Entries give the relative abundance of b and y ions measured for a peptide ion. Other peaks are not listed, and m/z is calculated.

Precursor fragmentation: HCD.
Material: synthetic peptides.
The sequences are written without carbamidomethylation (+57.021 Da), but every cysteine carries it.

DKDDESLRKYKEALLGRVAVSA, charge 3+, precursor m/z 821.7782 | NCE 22
(177.087, 489) y2
(244.129, 106) b2
(276.155, 127) y3
(359.156, 191) b3
(474.183, 191) b4
(625.804, 170) b10++
(659.383, 680) y7
(689.852, 553) b11++
(754.373, 510) b12++
(789.892, 574) b13++
(846.434, 999) b14++
(885.552, 255) y9
(902.976, 765) b15++
(956.589, 255) y10
(995.576, 191) y18++
(1085.631, 191) y11
(1094.590, 213) b19++
(1110.603, 383) y20++
(1144.124, 468) b20++

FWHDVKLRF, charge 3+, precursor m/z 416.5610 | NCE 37
(166.086, 60) y1
(236.111, 20) b3++
(282.187, 90) y4++
(293.624, 20) b4++
(322.187, 190) y2
(331.721, 90) y5++
(334.155, 140) b2
(389.235, 50) y6++
(435.271, 989) y3
(457.764, 799) y7++
(471.214, 120) b3
(550.804, 30) y8++
(563.366, 829) y4
(586.241, 100) b4
(662.435, 679) y5
(777.462, 999) y6
(914.521, 110) y7

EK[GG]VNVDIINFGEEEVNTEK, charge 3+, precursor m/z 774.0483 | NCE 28
(147.113, 190) y1
(372.188, 120) b2
(377.203, 80) y3
(456.743, 80) b7++
(471.256, 180) b3
(491.246, 240) y4
(513.285, 90) b8++
(570.306, 70) b9++
(585.299, 70) b4
(590.314, 240) y5
(591.270, 120) y10++
(643.841, 100) b10++
(684.367, 130) b5
(719.357, 240) y6
(799.394, 539) b6
(848.400, 410) y7
(912.479, 739) b7
(977.442, 310) y8
(1025.563, 210) b8
(1034.464, 999) y9
(1139.605, 150) b9
(1181.532, 310) y10
(1295.575, 450) y11